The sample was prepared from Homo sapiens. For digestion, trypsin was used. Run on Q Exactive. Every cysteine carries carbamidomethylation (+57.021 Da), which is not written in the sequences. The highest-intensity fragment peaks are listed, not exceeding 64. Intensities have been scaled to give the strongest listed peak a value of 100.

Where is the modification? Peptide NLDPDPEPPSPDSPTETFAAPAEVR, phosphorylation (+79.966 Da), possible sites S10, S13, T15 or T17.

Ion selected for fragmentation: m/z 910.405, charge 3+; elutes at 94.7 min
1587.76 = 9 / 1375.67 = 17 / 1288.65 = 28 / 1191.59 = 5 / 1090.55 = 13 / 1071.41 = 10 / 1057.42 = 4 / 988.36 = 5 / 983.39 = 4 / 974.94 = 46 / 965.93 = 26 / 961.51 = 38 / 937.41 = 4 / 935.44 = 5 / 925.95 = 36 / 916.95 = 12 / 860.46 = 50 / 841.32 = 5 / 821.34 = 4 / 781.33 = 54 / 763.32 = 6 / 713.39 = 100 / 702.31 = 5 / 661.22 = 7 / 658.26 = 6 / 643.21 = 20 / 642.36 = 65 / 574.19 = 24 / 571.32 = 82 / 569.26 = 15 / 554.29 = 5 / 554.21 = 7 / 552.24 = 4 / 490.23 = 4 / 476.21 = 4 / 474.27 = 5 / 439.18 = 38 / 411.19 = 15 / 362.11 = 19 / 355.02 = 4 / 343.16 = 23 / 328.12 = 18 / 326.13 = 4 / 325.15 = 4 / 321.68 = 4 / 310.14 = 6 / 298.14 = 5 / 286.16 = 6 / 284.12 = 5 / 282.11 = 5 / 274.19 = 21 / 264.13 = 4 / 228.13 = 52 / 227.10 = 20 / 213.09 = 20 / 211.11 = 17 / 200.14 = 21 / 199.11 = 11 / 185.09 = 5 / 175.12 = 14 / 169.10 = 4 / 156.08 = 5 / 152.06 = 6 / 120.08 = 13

S10 is the site: NLDPDPEPPS[Phospho]PDSPTETFAAPAEVR. The ion evidence from y13 at 1375.67 and y15 at 1587.76 matches a modified S10 and not a modification on S13. ion(s): y12 at 1288.65, y13 at 1375.67 and y15 at 1587.76 | fits: S10 | does not fit: T15. A modification at S10 accounts for y9 at 961.51, y12 at 1288.65 and y13 at 1375.67, whereas one at T17 does not.

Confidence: 98%
Labelled peaks: y1 175.12, y2 274.19, y4 474.27, y5 571.32, y5^2 286.16, y6 642.36, y6^2 321.68, y7 713.39, y8 860.46, y9 961.51, y10 1090.55, y12 1288.65, y13 1375.67, y15 1587.76, y18^2 974.94, b2 228.13, b3 343.16, b7 781.33, y5-NH3 554.29, y18-H3PO4^2 925.95, y18-H2O^2 965.93, b2-NH3 211.11, b3-H2O 325.15, b3-NH3 326.13, b7-H2O 763.32, a2 200.14, internal AP 169.10, internal SP 185.09, internal PT 199.11, internal DP 213.09, internal PE 227.10, internal PAE 298.14, internal PDP 310.14, internal DPD 328.12, internal PPS[Phospho] 362.11, internal PDPE 439.18, internal PPS[Phospho]PD 574.19, internal PPS[Phospho]PDS 661.22, imm. F 120.08